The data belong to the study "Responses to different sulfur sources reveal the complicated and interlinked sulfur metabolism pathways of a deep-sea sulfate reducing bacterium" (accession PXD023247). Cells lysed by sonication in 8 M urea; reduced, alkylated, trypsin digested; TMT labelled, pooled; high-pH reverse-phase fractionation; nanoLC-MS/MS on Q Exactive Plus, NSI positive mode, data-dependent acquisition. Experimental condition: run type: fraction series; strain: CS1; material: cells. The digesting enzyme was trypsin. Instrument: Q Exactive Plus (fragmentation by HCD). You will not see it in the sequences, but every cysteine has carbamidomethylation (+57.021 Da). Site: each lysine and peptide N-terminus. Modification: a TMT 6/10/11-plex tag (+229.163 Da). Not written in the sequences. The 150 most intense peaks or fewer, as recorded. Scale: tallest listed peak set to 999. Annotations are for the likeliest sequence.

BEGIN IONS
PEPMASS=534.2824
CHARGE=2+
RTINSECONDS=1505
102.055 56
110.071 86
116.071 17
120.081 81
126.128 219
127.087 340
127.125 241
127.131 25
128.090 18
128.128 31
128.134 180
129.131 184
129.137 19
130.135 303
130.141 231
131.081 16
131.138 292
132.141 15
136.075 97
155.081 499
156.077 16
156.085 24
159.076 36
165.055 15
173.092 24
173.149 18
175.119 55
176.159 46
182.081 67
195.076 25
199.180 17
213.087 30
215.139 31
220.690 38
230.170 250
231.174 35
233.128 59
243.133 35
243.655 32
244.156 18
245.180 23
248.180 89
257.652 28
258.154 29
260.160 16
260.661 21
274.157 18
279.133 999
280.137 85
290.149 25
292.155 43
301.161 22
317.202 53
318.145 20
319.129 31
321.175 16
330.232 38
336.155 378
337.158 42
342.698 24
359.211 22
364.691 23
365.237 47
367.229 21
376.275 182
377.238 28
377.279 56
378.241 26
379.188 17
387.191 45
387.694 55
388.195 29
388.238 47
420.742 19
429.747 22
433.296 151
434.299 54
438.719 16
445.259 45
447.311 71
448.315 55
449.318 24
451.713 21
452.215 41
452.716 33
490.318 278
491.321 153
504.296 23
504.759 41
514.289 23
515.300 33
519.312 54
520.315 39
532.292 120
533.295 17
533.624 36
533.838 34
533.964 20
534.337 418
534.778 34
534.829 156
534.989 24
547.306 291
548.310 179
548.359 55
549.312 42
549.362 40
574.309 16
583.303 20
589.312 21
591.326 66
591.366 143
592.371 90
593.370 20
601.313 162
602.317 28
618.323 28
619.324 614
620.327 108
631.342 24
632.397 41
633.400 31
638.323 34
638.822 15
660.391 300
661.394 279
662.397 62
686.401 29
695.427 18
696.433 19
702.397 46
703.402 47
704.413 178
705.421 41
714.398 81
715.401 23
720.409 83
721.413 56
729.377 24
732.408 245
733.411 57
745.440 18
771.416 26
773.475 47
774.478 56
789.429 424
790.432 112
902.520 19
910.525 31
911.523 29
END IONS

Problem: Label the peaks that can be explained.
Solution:
* 279.133 = y2+
* 619.324 = b5+
* 155.081 = int GP
* 789.429 = b7+
* 336.155 = y3+
* 127.087 = int GP-CO
* 130.135 = reporter ion
* 131.138 = reporter ion
* 230.170 = whole tag
* 732.408 = b6+
* 127.125 = reporter ion
* 130.141 = reporter ion
* 126.128 = reporter ion
* 129.131 = reporter ion
* 128.134 = reporter ion
* 704.413 = a6+
* 601.313 = b5-H2O+
* 532.292 = b4+
* 790.432 = b7+ isotope
* 620.327 = b5+ isotope
* 136.075 = imm Y
* 280.137 = y2+ isotope
* 714.398 = b6-H2O+
* 182.081 = y1+
* 591.326 = a5+
* 733.411 = b6+ isotope
* 317.202 = b1+
* 388.238 = b2+
* 445.259 = b3+
* 337.158 = y3+ isotope
* 705.421 = a6+ isotope
* 231.174 = whole tag isotope
* 128.128 = reporter ion
* 602.317 = b5-H2O+ isotope
* 771.416 = b7-H2O+
* 127.131 = reporter ion
* 156.085 = int GP isotope
* 504.296 = a4+
* 715.401 = b6-H2O+ isotope
* 318.145 = y3-H2O+
* 129.137 = reporter ion
* 128.090 = int GP-CO isotope
* 533.295 = b4+ isotope
* 132.141 = reporter ion isotope

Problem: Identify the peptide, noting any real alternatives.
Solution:
1) SAGSSIGPY, probability 99%

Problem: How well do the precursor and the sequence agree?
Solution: m/z calculated: 534.2822. Resulting error: +0.4 ppm.